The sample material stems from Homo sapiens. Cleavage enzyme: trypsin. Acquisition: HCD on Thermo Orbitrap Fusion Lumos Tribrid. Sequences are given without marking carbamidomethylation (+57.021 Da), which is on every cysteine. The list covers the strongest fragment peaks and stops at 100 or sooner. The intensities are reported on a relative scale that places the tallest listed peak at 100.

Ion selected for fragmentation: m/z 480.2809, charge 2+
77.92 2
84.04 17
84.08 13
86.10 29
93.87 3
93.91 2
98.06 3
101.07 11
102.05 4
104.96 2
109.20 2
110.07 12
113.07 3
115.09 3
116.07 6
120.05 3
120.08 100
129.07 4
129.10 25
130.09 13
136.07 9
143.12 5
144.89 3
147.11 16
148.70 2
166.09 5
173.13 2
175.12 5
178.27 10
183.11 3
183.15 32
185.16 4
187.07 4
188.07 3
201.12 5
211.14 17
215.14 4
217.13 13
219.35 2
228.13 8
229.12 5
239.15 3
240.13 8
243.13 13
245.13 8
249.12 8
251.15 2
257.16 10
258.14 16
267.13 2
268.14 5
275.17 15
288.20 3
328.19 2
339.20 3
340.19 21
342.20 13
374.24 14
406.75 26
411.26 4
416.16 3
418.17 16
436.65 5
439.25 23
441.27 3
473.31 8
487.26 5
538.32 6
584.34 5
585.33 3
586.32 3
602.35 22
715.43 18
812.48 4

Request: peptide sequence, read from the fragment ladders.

The neutral mass is 958.547 Da for the 2+ precursor at m/z 480.2809.

For the y series, read from the C-terminus and start from water plus a proton (19.018):
y1 147.11: +128.09 = K
y2 275.17: +128.06 = Q
y3 374.24: +99.07 = V
y4 473.31: +99.07 = V
y5 602.35: +129.04 = E
y6 715.43: +113.08 = L/I
y7 812.48: +97.05 = P
MH+ exceeds the last y ion by 147.07, corresponding to F

b ladder, read from the N-terminal end, beginning with a proton (1.007):
b2 245.13: +244.12 = a gap, perhaps F + P, or L/I + M
b(n) 586.32: +341.19 = a gap, not read here
Whole peptide (MH+, less water) minus the last b ion: 355.22 = a gap, not read here

With a calculated mass of 958.549 Da, FPLEVVQK is the matched peptide. Telling L from I takes more than these masses.

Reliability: confident
Fragment assignments:
y1 +K	147.11
y2 +Q	275.17
y3 +V	374.24
y4 +V	473.31
y5 +E	602.35
y6 +L	715.43
y7 +P	812.48
y7 2+	406.75
b2 +FP	245.13
b5 +LEV	586.32
y1-H2O	129.10
y1-NH3	130.09
y2-H2O	257.16
y2-NH3	258.14
y5-H2O	584.34
a2	217.13
int(PL-CO)	183.15
int(EV-CO)	201.12
int(PL)	211.14
int(LE-CO)	215.14
int(VQ)	228.13
int(EV)	229.12
int(LE)	243.13
int(EVV)	328.19
int(PLE)	340.19
int(LEV)	342.20
int(PLEV)	439.25
int(LEVV)	441.27
int(PLEVV)	538.32
imm(E-H2O)	84.04
imm(K-NH3)	84.08
imm(L/I)	86.10
imm(Q)	101.07
imm(E)	102.05
imm(F)	120.08